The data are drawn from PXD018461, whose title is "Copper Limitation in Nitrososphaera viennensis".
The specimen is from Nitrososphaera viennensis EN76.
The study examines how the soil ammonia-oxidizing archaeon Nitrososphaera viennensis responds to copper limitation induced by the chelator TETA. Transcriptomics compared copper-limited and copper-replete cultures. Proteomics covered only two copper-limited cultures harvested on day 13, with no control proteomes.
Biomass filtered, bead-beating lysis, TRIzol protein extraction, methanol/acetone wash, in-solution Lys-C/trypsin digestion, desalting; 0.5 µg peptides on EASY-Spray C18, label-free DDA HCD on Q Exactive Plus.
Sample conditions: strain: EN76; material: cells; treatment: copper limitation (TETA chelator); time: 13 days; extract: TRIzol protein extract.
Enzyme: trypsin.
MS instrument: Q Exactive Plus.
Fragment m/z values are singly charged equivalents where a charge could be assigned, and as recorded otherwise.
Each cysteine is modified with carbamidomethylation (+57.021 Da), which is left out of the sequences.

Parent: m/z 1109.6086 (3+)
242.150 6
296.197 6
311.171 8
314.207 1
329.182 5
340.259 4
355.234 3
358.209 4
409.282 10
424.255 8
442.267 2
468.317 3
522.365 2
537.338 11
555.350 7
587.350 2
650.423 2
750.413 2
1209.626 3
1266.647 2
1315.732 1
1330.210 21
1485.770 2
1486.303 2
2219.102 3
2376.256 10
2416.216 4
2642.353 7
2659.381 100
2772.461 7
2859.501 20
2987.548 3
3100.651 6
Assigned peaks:
m/z 242.150: internal LQ
m/z 311.171: internal LQS-H2O
m/z 329.182: internal LQS
m/z 340.259: b3
m/z 355.234: internal ILQ
m/z 358.209: y3
m/z 442.267: internal ILQS
m/z 468.317: b4
m/z 537.338: b5-H2O
m/z 555.350: b5
m/z 587.350: y5
m/z 650.423: b6-H2O
m/z 750.413: y6
m/z 1315.732: y12
m/z 1485.770: y27-NH3++
m/z 2376.256: y21
m/z 2642.353: y24-NH3
m/z 2659.381: y24
m/z 2772.461: y25
m/z 2859.501: y26
m/z 2987.548: y27
m/z 3100.651: y28
Proposed sequence: IILQSIPADSQVTNVRFEGPNIALYTKNPK - 90%
Modifications: none; Formula: C150H244N40O45; Calculated monoisotopic mass: 3325.8034 Da; Share of listed intensity explained: 77%; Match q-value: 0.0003; Protein match: Transcription termination factor FttA (fttA, A0A060HNU8); Species: Nitrososphaera viennensis; Precursor neutral mass: 3325.804 Da